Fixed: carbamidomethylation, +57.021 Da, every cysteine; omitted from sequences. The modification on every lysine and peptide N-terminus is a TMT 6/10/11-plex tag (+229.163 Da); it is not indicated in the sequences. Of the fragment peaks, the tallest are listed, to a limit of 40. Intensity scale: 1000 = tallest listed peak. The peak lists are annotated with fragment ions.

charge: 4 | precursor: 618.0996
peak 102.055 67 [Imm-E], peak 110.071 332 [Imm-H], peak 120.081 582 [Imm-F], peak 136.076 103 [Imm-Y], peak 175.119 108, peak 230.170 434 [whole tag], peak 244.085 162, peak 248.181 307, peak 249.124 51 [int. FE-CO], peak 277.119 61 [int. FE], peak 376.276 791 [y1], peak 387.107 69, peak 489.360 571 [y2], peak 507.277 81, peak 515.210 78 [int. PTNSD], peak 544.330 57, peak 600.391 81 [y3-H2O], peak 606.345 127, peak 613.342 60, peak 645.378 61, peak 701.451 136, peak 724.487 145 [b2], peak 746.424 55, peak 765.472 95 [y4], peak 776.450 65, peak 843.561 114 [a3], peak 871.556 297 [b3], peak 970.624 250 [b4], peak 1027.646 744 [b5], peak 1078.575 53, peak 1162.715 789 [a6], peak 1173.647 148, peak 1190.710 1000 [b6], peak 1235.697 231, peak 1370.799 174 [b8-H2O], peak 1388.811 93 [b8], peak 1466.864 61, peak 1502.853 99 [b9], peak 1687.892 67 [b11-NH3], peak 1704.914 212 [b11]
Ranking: {"KHFVGYPTNSDFELK": 0.99}
Mods: only the fixed ones
Molecular formula: C107[13C]12H180N23[15N]3O30
Theoretical neutral mass: 2468.3672 Da
Explained intensity: 80%
Backbone bonds with an ion: 10 of 14
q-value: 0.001
Organism: Homo sapiens
Neutral mass: 2468.369 Da

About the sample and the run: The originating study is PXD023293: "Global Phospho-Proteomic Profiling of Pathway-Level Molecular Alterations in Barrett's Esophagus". The specimen is from Homo sapiens. Experimental condition: material: esophageal biopsy; multiplexed: Barrett's esophagus, paired adjacent normal and non-Barrett's control biopsies. The proteins were cleaved with trypsin. For these measurements the instrument was Q Exactive HF-X. Charge deconvolution was applied to those fragments whose charge was readable.